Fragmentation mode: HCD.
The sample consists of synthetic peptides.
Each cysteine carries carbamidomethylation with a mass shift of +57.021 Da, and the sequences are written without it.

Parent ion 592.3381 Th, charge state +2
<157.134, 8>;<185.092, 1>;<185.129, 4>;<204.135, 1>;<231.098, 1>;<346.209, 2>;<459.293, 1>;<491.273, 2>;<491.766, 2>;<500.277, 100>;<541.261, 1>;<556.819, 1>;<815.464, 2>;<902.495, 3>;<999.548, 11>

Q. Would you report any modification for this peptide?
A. Modifications to report: none.

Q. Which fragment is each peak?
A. 204.135: y2 +GK | 346.209: y4 +AA | 459.293: y5 +I | 815.464: y8 +DQI | 902.495: y9 +S | 999.548: y10 +P | 500.277: y10^2 | 556.819: y11^2 +L | 185.129: b2 +AL | 491.273: y10-H2O^2 | 491.766: y10-NH3^2 | 157.134: a2 | 185.092: internal PS | 541.261: internal PSDQI

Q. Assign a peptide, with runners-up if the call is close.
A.
* ALPSDQIIAAGK (confidence 0.99)

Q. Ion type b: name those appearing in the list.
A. b2.

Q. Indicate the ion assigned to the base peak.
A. At m/z 500.277: y10^2, corresponding to the last 10 residues (PSDQIIAAGK), charge 2+.